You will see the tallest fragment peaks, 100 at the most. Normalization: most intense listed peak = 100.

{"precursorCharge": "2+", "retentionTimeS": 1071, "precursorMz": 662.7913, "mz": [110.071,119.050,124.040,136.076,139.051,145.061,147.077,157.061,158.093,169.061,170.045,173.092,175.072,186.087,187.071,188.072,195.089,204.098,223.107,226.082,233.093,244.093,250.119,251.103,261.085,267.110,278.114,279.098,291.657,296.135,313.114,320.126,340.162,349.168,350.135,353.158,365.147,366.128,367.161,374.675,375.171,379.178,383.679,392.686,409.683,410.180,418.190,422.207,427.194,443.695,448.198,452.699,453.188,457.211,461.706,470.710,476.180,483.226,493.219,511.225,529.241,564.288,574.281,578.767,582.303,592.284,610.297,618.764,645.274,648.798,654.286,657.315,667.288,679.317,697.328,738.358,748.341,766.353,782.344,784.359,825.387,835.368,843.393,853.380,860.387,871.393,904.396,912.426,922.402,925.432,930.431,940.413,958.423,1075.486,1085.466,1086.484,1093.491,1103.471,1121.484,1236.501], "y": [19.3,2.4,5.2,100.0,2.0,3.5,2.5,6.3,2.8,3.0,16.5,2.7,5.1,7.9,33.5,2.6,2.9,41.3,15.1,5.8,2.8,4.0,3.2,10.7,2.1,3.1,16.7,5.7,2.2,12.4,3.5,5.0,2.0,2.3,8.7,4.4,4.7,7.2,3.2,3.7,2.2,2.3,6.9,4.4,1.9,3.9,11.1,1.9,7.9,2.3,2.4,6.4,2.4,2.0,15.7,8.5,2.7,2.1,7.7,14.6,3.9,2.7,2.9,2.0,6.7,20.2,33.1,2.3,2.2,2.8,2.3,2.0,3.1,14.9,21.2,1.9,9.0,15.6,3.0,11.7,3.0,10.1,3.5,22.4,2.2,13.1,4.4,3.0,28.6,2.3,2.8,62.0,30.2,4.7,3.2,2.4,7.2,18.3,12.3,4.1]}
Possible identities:
* TGHGGTVSSSSYNA, probability 99%
Molecular formula: C53H81N17O23; Calculated monoisotopic mass: 1323.5691 Da; Error: -0.8 ppm; Intensity explained: 73%; Backbone bonds with an ion: 10 of 13; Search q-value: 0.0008; From protein: 6-phosphogluconate dehydrogenase, decarboxylating (PGD, P52209); Taxon: Homo sapiens; Precursor neutral mass: 1323.568 Da
Assigned peaks: 136.076 Y immonium, 940.413 b11-18, 204.098 y2, 187.071 y2-17, 610.297 b7, 958.423 b11, 853.380 b10-18, 697.328 b8, 592.284 b7-18, 110.071 H immonium, 1103.471 b12-18, 278.114 int(YN), 766.353 b9-18, 223.107 int(SY-28), 679.317 b8-18, 511.225 b6, 871.393 b10, 296.135 b3, 1121.484 b12, 784.359 b9, 251.103 int(SY), 350.135 y3-17, 470.710 b11-18(2+), 186.087 y2-18, 427.194 b10-18(2+), 493.219 b6-18, 1093.491 a12, 383.679 b9-18(2+), 582.303 a7, 157.061 int(SS-18), 175.072 int(SS), 365.147 int(SYN), 353.158 b4, 392.686 b9(2+), 410.180 b5, 843.393 a10, 250.119 int(YN-28), 367.161 y3, 195.089 int(GH), 930.431 a11, 233.093 int(SY-18), 188.072 y2-17 isotope, 147.077 int(SS-28), 349.168 b8(2+), 654.286 precursor-17(2+), 340.162 b8-18(2+)

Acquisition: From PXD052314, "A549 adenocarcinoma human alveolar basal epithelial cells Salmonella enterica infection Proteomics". Species listed for the study: Escherichia coli and Homo sapiens. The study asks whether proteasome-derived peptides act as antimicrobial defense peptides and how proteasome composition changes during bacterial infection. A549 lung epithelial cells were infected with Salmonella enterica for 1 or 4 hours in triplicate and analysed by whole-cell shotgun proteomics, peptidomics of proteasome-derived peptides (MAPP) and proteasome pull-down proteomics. Experimental condition: strain: A549; material: cells. The peptides went into the measurement without being digested by a protease. Which instrument and fragmentation? Orbitrap Exploris 480 and HCD.